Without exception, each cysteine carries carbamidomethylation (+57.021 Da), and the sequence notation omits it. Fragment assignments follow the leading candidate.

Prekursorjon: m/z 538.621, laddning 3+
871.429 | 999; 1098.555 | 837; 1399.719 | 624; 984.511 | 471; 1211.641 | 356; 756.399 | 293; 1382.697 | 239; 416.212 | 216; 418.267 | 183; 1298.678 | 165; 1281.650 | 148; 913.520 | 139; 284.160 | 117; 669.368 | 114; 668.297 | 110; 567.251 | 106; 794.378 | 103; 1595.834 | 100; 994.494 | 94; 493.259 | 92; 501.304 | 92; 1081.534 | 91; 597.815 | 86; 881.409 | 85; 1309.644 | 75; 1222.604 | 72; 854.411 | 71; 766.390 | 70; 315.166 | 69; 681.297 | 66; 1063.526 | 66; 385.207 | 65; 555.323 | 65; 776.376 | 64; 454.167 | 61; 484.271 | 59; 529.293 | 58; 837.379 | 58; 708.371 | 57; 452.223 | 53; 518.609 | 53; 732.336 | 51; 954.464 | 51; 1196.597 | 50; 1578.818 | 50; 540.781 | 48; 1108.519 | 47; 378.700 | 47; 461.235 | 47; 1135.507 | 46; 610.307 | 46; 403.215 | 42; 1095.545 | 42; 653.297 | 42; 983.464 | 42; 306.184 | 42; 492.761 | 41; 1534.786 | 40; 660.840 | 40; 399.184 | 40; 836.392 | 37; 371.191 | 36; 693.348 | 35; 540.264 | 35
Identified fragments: 418.267 y4; 555.323 y5; 669.368 y6; 756.399 y7; 378.700 y7^2; 871.429 y8; 984.511 y9; 492.761 y9^2; 1098.555 y10; 1211.641 y11; 1298.678 y12; 1399.719 y13; 403.215 b4; 1196.597 b11; 854.411 y8-NH3; 1081.534 y10-NH3; 540.781 y10-H2O^2; 597.815 y11-NH3^2; 1281.650 y12-NH3; 1382.697 y13-NH3; 385.207 b4-H2O; 315.166 int. SLN; 416.212 int. TSLN; 452.223 int. SNHI; 454.167 int. DSNH
First choice: TITSLNLDSNHITGK
Reliability: 0.99
Monoisotopic mass: 1612.8420 Da
Matched intensity: 68%
Bond coverage: 10 of 14
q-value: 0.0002
Protein: Leiomodin-1 (LMOD1, P29536)
Protein positions: 388-402
Protein's organism: Homo sapiens

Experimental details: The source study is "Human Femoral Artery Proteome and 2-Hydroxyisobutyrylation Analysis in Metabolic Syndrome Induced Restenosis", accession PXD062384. Species of origin: Homo sapiens. Proteins were cut into peptides with trypsin. Instrument for these spectra: timsTOF Pro. Processing: isotope clusters collapsed and converted to charge 1; other peaks left as measured.